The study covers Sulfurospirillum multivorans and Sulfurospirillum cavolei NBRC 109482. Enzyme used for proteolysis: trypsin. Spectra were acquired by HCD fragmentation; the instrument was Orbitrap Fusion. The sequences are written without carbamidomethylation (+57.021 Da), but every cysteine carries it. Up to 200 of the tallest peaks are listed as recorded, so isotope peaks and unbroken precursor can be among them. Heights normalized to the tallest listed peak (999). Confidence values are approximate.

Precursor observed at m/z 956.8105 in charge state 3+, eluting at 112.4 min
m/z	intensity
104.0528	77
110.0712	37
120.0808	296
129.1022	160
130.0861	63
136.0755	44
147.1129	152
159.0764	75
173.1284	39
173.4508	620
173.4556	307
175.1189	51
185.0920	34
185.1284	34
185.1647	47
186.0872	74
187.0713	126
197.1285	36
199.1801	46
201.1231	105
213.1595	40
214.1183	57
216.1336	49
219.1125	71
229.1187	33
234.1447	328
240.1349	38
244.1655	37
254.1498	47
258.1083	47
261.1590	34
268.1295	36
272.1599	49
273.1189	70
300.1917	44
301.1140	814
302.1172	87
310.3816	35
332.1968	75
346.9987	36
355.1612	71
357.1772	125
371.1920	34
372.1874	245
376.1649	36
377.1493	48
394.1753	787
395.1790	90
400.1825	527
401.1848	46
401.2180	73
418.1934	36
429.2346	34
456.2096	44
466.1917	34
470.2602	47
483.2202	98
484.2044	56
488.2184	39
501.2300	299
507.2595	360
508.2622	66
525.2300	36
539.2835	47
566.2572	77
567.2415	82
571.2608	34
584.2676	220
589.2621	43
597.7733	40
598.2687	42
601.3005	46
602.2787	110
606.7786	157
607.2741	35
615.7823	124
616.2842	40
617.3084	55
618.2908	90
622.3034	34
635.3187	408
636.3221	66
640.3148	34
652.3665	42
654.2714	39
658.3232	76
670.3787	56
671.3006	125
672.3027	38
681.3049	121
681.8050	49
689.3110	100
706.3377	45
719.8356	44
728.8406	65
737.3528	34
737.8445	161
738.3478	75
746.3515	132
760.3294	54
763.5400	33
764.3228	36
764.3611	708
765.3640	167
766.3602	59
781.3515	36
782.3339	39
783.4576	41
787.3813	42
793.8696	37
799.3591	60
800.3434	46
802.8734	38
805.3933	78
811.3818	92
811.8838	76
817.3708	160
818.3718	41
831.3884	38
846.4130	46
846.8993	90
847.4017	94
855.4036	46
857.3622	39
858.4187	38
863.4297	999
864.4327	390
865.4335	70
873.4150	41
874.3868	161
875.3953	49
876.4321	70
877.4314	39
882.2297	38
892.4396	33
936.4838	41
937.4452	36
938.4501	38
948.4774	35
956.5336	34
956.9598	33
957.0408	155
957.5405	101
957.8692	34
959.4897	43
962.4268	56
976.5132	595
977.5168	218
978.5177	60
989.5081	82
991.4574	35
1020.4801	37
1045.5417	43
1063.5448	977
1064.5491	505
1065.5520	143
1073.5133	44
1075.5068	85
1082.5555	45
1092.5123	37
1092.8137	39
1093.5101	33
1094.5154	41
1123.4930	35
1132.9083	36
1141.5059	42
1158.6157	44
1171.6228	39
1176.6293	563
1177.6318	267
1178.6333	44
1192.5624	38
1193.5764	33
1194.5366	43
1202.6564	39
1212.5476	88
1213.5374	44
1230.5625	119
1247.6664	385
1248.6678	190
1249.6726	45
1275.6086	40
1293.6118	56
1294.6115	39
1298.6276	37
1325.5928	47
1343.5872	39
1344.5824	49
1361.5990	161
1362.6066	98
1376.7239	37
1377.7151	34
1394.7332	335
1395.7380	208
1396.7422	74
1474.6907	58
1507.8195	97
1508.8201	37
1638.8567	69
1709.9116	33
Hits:
#1 DANVTTSQGPSTAMLFALSLVEQLCSK (confidence 99%)
Mods: only the fixed ones
Chemical formula: C122H202N32O43S2
Mass error: +1.8 ppm
Intensity explained: 73%
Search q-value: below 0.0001
Peaks accounted for: 104.05 imm M, 120.08 imm F, 129.10 y_1-H2O, 130.09 y_1-NH3, 147.11 y_1, 159.08 a_2, 173.13 internal-VT-CO, 185.09 internal-PS, 185.13 internal-AL, 185.16 internal-LV-CO, 186.09 internal-AN, 187.07 b_2, 201.12 internal-VT, 213.16 internal-LV, 214.12 internal-NV, 216.13 y_2-H2O, 219.11 internal-FA, 229.12 internal-VE, 234.14 y_2, 254.15 internal-ALS-H2O, 258.11 internal-EQ, 261.16 internal-LF, 272.16 internal-ALS, 273.12 a_3, 300.19 internal-SLV, 301.11 b_3, 302.12 b_3 13C, 332.20 internal-LFA, 357.18 internal-VEQ, 371.19 internal-EQL, 372.19 a_4, 376.16 y_3-H2O, 377.15 y_3-NH3, 394.18 y_3, 395.18 y_3 13C, 400.18 b_4, 401.18 b_4 13C, 418.19 internal-TTSQ, 429.23 internal-SLVE, 470.26 internal-LVEQ, 483.22 b_5-H2O, 484.20 b_5-NH3, 488.22 internal-PSTAM, 501.23 b_5, 507.26 y_4, 508.26 y_4 13C, 584.27 b_6-H2O, 601.30 internal-PSTAML, 602.28 b_6, 617.31 y_5-H2O, 618.29 y_5-NH3, 635.32 y_5, 636.32 y_5 13C, 671.30 b_7-H2O, 672.30 b_7-H2O 13C, 689.31 b_7, 746.35 y_6-H2O, 764.36 y_6, 765.36 y_6 13C, 799.36 b_8-H2O, 800.34 b_8-NH3, 817.37 b_8, 818.37 b_8 13C, 857.36 b_9-NH3, 863.43 y_7, 864.43 y_7 13C, 865.43 y_7 13C2, 874.39 b_9, 875.40 b_9 13C, 959.49 y_8-NH3, 976.51 y_8, 977.52 y_8 13C, 978.52 y_8 13C2, 989.51 y_18-NH3++, 1045.54 y_9-H2O, 1063.54 y_9, 1064.55 y_9 13C, 1065.55 y_9 13C2, 1141.51 b_12-H2O, 1158.62 y_10-H2O, 1176.63 y_10, 1177.63 y_10 13C, 1178.63 y_10 13C2, 1212.55 b_13-H2O, 1230.56 b_13, 1247.67 y_11, 1248.67 y_11 13C, 1249.67 y_11 13C2, 1343.59 b_14-H2O, 1344.58 b_14-NH3, 1361.60 b_14, 1362.61 b_14 13C, 1376.72 y_12-H2O, 1394.73 y_12, 1395.74 y_12 13C, 1396.74 y_12 13C2, 1474.69 b_15, 1507.82 y_13, 1508.82 y_13 13C, 1638.86 y_14, 1709.91 y_15